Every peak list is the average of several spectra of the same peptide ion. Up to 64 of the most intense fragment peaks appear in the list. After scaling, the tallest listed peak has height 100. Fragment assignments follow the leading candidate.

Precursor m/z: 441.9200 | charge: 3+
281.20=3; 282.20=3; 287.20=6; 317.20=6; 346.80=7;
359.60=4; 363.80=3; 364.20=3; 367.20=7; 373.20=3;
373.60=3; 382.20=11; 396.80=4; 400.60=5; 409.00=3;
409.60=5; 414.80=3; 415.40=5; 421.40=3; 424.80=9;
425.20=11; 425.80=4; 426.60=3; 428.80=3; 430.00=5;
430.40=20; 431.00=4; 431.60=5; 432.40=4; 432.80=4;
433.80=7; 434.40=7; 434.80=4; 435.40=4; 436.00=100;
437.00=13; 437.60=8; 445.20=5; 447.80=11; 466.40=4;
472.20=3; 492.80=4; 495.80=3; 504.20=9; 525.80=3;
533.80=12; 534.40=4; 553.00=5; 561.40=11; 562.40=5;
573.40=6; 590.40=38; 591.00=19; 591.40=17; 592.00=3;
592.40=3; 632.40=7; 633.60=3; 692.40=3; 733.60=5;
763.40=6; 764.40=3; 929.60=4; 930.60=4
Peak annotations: y4 430.40, y5 +M 561.40, y6 +A 632.40, y9 +PVT 929.60, y10²⁺ +H 533.80, y11²⁺ +L 590.40, b7 692.40, b8 +A 763.40, b8²⁺ 382.20, b9²⁺ +M 447.80, b10²⁺ +L 504.20, precursor-H2O³⁺ 436.00, y5 13C 562.40, y6 13C 633.60, b8 13C 764.40
Proposed peptide: GSLHPVTAMLVAK
How sure: 99%
Could also be: none close
Modifications: none; Theoretical neutral mass: 1322.7380 Da; Intensity explained: 48%; Order taken from the database: G1-S2, P5-T7, V11-K13

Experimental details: The sample material stems from Danio rerio. These are CID spectra. Fragments were measured at unit resolution, so match them within 0.5 m/z.